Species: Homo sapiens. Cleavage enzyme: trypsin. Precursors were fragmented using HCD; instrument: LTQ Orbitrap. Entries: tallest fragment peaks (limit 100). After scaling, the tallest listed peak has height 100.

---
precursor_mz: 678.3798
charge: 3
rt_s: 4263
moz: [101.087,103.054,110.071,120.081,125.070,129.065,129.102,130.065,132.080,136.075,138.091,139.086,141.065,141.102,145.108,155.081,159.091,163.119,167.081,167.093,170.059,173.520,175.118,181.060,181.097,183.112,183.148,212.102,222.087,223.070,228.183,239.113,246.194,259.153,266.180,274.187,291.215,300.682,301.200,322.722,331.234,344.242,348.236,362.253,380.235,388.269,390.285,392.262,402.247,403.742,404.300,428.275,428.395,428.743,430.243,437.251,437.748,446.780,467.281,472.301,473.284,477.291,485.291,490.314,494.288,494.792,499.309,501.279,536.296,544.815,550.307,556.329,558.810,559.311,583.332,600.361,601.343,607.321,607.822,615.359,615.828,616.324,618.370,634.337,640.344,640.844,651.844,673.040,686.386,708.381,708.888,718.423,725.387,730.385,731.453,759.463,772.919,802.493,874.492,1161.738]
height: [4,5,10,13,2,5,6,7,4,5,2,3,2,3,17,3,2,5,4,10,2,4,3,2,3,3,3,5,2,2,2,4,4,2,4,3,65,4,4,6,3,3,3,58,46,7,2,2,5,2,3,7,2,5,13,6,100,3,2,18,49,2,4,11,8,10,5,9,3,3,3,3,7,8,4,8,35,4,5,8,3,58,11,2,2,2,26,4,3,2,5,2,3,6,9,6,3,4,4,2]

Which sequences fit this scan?
(+144.10)-NK(+144.10)LN(+0.98)DLEDALQQAK(+144.10) [98%]

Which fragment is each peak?
m/z 145.108: intact tag
m/z 259.153: b1
m/z 266.180: b2(2+)
m/z 274.187: y1-NH3
m/z 291.215: y1
m/z 322.722: b3(2+)
m/z 344.242: y2-H2O
m/z 362.253: y2
m/z 380.235: b4(2+)
m/z 428.743: b5-H2O(2+)
m/z 437.748: b5(2+)
m/z 472.301: y3-H2O
m/z 473.284: y3-NH3
m/z 485.291: b6-H2O(2+)
m/z 490.314: y3
m/z 494.288: b6(2+)
m/z 494.792: b6(2+) iso1
m/z 558.810: b7(2+)
m/z 559.311: b7(2+) iso1
m/z 600.361: y4-H2O
m/z 601.343: y4-NH3
m/z 607.321: b8-H2O(2+)
m/z 607.822: b8-H2O(2+) iso1
m/z 616.324: b8(2+)
m/z 618.370: y4
m/z 651.844: b9(2+)
m/z 708.381: b10(2+)
m/z 731.453: y5
m/z 759.463: b4
m/z 802.493: y6
m/z 874.492: b5

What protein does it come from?
Keratin, type II cytoskeletal 1 (KRT1, P04264), residues 442 to 455.

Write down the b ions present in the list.
b1, b2, b3, b4, b5, b6, b7, b8, b9 and b10.

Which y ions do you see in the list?
y1, y2, y3, y4, y5 and y6.

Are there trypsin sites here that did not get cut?
After K2; 1 in total.